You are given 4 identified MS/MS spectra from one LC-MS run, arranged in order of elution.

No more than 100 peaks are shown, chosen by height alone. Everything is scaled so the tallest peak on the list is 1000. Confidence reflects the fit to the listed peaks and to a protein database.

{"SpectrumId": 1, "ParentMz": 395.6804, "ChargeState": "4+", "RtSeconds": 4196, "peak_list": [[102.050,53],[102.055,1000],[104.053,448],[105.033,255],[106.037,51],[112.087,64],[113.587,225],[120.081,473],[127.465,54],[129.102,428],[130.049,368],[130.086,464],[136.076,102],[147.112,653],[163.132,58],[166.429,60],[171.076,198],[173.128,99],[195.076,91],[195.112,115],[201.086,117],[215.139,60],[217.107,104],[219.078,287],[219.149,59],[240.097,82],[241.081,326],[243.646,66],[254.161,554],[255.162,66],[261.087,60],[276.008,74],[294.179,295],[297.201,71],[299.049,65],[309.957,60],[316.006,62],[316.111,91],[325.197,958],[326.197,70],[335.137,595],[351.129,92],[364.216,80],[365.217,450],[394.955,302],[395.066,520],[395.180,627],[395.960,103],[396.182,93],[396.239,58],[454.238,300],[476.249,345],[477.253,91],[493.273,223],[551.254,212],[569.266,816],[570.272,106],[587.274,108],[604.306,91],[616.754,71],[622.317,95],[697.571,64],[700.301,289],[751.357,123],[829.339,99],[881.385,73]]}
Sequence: RPAEDMEEEQAFK
Probability correct: 0.99
Runners-up: none close
Share of listed intensity explained: 61%
Taxon: Homo sapiens
Peak annotations: y1 +K (147.112), y2 +F (294.179), y3 +A (365.217), y4 +Q (493.273), y5 +E (622.317), y6 +E (751.357), b2 +RP (254.161), b3 +A (325.197), b4 +E (454.238), b5 +D (569.266), b6 +M (700.301), b7 +E (829.339), y1-H2O (129.102), y1-NH3 (130.086), y4-NH3 (476.249), y5-H2O (604.306), b5-H2O (551.254), a3 (297.201), int AE (201.086), int ME (261.087), int AED (316.111), Imm-E (102.055), Imm-M (104.053), Imm-R-NH3 (112.087), Imm-F (120.081), b2 isotope (255.162), y4-NH3 isotope (477.253), b5 isotope (570.272)

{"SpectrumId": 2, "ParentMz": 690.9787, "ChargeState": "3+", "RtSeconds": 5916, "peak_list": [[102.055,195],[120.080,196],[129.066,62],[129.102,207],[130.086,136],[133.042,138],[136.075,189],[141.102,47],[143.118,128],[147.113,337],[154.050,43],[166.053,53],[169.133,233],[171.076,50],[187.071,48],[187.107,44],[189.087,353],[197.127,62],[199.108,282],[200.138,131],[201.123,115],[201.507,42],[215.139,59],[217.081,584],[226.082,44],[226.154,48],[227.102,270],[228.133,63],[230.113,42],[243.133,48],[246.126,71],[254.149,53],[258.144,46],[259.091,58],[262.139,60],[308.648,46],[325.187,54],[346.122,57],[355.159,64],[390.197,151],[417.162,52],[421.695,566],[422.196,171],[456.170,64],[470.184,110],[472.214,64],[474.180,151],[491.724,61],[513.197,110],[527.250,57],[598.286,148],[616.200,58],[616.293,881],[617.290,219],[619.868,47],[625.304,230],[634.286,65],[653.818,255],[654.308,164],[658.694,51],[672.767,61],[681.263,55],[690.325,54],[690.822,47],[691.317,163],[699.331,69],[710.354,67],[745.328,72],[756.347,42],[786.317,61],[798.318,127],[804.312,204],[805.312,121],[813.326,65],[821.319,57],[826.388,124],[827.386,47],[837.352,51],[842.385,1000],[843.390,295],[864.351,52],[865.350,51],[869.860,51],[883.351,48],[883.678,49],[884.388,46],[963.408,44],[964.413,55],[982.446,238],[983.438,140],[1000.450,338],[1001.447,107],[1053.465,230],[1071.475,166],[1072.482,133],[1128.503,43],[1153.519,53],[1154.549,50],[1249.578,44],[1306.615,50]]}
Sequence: SEEGAC(+57.02)LGPVAGTPEPEGADK
Probability correct: 0.99
Runners-up: none close
Share of listed intensity explained: 75%
Taxon: Homo sapiens
Peak annotations: y1 +K (147.113), y2 +D (262.139), y4 +GA (390.197), y6 +PE (616.293), y6^2+ (308.648), y7 +E (745.328), y8 +P (842.385), y8^2+ (421.695), y9^2+ +T (472.214), b2 +SE (217.081), b3 +E (346.122), b5 +GA (474.180), b8 +C(+57.02)LG (804.312), b10 +PV (1000.450), b11 +A (1071.475), b12 +G (1128.503), y1-H2O (129.102), y1-NH3 (130.086), y6-H2O (598.286), y10-H2O (982.446), y10-H2O^2+ (491.724), y11-H2O^2+ (527.250), y12-NH3 (1153.519), y13-H2O^2+ (625.304), y14-H2O (1306.615), y14-H2O^2+ (653.818), y14-NH3^2+ (654.308), y15-H2O^2+ (710.354), y17-NH3^2+ (826.388), b5-H2O (456.170), b6-H2O (616.200), b8-H2O (786.317), b9-H2O (883.351), b11-H2O (1053.465), a2 (189.087), int GA (129.066), int PV-CO (169.133), int EG (187.071), int PV (197.127), int TP (199.108), int PE (227.102), int VAG (228.133), int AGT (230.113), int GPV (254.149), int EE (259.091), int GPVA (325.187), int PEGA (355.159), int PEGAD (470.184), Imm-E (102.055), Imm-C(cam) (133.042), y8^2+ isotope (422.196), b8 isotope (805.312), y8 isotope (843.390), b10 isotope (1001.447), b11 isotope (1072.482)

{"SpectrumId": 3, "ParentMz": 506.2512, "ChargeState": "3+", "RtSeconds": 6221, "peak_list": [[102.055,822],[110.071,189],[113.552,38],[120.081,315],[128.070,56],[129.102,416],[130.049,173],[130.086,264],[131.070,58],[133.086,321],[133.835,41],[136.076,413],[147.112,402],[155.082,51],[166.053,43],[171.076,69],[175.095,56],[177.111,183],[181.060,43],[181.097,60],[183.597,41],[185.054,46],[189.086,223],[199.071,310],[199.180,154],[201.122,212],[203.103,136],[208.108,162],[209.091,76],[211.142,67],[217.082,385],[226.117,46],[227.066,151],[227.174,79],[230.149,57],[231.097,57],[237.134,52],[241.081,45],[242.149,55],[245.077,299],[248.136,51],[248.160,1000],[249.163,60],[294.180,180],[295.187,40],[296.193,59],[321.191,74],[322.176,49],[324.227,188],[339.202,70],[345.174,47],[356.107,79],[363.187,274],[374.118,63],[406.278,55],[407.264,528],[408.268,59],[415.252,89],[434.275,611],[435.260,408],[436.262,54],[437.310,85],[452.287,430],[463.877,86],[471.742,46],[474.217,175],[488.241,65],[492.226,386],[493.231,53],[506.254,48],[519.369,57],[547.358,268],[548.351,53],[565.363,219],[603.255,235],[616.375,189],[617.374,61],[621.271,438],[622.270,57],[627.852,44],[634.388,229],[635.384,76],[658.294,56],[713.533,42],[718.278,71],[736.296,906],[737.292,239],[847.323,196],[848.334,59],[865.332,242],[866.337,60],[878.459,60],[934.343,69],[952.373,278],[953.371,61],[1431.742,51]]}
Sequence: QPLLLSEDEEDTK
Probability correct: 0.99
Runners-up: none close
Share of listed intensity explained: 72%
Peak annotations: y1 +K (147.112), y2 +T (248.160), y3 +D (363.187), y4 +E (492.226), y5 +E (621.271), y6 +D (736.296), y7 +E (865.332), y8 +S (952.373), b2 +QP (226.117), b3 +L (339.202), b4 +L (452.287), b5 +L (565.363), y1-H2O (129.102), y1-NH3 (130.086), y2-H2O (230.149), y3-H2O (345.174), y4-H2O (474.217), y5-H2O (603.255), y7-H2O (847.323), b2-H2O (208.108), b2-NH3 (209.091), b3-H2O (321.191), b3-NH3 (322.176), b4-H2O (434.275), b4-NH3 (435.260), b5-H2O (547.358), b6-H2O (634.388), b8-H2O (878.459), int SE-CO (189.086), int SE-H2O (199.071), int LL-CO (199.180), int LS (201.122), int PL (211.142), int SE (217.082), int ED-H2O (227.066), int LL (227.174), int ED (245.077), int PLL (324.227), int EDE-H2O (356.107), int EDE (374.118), int PLLL (437.310), Imm-E (102.055), y2 isotope (249.163), b4-NH3 isotope (436.262), y4 isotope (493.231), y5 isotope (622.270), y6 isotope (737.292), y7-H2O isotope (848.334), y7 isotope (866.337), y8 isotope (953.371)

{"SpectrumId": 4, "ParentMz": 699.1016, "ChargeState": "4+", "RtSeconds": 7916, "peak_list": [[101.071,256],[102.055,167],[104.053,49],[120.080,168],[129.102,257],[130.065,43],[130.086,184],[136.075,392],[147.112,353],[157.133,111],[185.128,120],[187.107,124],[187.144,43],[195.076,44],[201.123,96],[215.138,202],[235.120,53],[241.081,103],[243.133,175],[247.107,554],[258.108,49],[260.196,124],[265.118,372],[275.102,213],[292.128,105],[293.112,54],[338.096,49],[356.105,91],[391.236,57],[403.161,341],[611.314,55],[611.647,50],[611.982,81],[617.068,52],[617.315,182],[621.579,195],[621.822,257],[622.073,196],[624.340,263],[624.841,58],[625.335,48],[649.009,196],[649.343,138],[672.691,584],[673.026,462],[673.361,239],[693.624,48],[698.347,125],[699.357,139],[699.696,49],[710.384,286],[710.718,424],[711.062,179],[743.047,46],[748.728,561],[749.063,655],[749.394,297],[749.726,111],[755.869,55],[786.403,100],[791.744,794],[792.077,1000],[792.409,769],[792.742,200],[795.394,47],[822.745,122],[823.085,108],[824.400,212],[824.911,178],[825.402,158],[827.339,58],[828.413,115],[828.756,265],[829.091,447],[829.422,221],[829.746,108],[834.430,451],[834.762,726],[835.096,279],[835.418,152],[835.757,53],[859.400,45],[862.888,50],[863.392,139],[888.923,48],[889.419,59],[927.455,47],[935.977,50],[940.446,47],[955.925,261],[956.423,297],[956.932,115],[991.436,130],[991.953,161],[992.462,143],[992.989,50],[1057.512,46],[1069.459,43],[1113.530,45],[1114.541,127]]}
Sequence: EYQEDLALRAQNDVAARQTTEMLK
Probability correct: 0.90
Runners-up: none close
Share of listed intensity explained: 59%
Taxon: Homo sapiens
Peak annotations: y1 +K (147.112), y2 +L (260.196), y3 +M (391.236), y11^2+ (624.340), y16^3+ (611.314), y17^3+ +L (649.009), y18^3+ +A (672.691), y19^3+ +L (710.384), y20^3+ +D (748.728), y21^3+ +E (791.744), y22^3+ +Q (834.430), b2 +EY (293.112), y1-H2O (129.102), y1-NH3 (130.086), b2-H2O (275.102), b3-H2O (403.161), a1 (102.055), a2 (265.118), Imm-Q (101.071), Imm-M (104.053), Imm-Y (136.075), y16^3+ isotope (611.647), y16^3+ 2nd isotope (611.982), y11^2+ isotope (624.841), y17^3+ isotope (649.343), y18^3+ isotope (673.026), y18^3+ 2nd isotope (673.361), y19^3+ isotope (710.718), y20^3+ isotope (749.063), y20^3+ 2nd isotope (749.394), y20^3+ 3rd isotope (749.726), y21^3+ isotope (792.077), y21^3+ 2nd isotope (792.409), y21^3+ 3rd isotope (792.742), y22^3+ isotope (834.762), y22^3+ 2nd isotope (835.096)

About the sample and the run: Sampled organism(s): Homo sapiens. Protein digestion was performed with trypsin. Fragmentation by HCD.